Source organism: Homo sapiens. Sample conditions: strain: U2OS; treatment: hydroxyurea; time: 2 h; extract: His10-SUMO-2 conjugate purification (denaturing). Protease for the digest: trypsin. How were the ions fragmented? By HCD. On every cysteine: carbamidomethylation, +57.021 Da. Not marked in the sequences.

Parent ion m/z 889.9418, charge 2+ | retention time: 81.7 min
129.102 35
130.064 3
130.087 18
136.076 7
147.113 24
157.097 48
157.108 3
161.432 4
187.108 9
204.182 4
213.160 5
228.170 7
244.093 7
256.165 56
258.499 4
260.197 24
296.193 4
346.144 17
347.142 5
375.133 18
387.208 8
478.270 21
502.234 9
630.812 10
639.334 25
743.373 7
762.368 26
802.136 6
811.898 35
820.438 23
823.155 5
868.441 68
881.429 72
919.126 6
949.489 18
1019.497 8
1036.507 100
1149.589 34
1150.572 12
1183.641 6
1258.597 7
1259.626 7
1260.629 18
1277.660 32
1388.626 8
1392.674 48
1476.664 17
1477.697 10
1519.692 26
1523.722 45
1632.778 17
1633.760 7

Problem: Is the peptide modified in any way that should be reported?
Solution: Yes. Mods: carbamylation on the N-terminus.

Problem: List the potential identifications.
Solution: [Carbamyl]-LVMDQISEARDSMLK, 99%

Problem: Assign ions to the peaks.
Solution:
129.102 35 a_1
130.064 3 ?
130.087 18 y_1-NH3
136.076 7 ?
147.113 24 y_1
157.097 48 b_1
157.108 3 ?
161.432 4 ?
187.108 9 ?
204.182 4 ?
213.160 5 ?
228.170 7 a_2
244.093 7 DQ internal
256.165 56 b_2
258.499 4 ?
260.197 24 y_2
296.193 4 ?
346.144 17 VMD internal
347.142 5 ?
375.133 18 MDQ internal
387.208 8 b_3
478.270 21 y_4
502.234 9 b_4
630.812 10 y_11-NH3++
639.334 25 y_11++
743.373 7 b_6
762.368 26 y_13++
802.136 6 ?
811.898 35 y_14++
820.438 23 y_7
823.155 5 ?
868.441 68 ?
881.429 72 prec-NH3++
919.126 6 ?
949.489 18 y_8
1019.497 8 y_9-NH3
1036.507 100 y_9
1149.589 34 y_10
1150.572 12 ?
1183.641 6 ?
1258.597 7 ?
1259.626 7 y_11-H2O
1260.629 18 y_11-NH3
1277.660 32 y_11
1388.626 8 b_12
1392.674 48 y_12
1476.664 17 ?
1477.697 10 ?
1519.692 26 b_13
1523.722 45 y_13
1632.778 17 b_14
1633.760 7 ?